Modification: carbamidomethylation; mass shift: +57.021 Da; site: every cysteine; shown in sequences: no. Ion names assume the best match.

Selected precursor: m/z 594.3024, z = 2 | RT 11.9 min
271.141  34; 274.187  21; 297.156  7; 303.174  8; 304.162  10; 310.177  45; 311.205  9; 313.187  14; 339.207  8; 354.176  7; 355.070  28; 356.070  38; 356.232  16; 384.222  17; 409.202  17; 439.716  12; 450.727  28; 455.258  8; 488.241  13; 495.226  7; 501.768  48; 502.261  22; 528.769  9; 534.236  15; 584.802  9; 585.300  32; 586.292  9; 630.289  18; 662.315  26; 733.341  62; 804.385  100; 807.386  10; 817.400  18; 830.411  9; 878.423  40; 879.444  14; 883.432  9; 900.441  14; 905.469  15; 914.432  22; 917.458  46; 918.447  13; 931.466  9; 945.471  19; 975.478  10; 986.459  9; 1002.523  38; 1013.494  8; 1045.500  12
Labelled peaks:
ion	m/z
y8+	804.385
y7+	733.341
y9+	917.458
b4+	271.141
p-H2O++	585.300
y9-NH3++	450.727
y6+	662.315
b5+	384.222
y5+	534.236
y9-NH3+	900.441
int. AGAL	313.187
y11+	1045.500
b12+	1013.494
b6+	455.258
y3+	303.174
Peptide call: AAGALAAQCAAGR - confident
Modified residues: only the fixed ones
Molecular formula: C47H82N18O16S
Theoretical neutral mass: 1186.5877 Da
Error: +2.2 ppm
Protein's organism: Myxococcus xanthus

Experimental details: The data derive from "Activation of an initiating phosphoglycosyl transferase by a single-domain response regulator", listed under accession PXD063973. The sample was obtained from Myxococcus xanthus DK 1622. Experimental condition: strain: DK1622 background; material: cells. Proteolysis was carried out with trypsin. Instrument used: Orbitrap Exploris 480. Fragmentation used: HCD.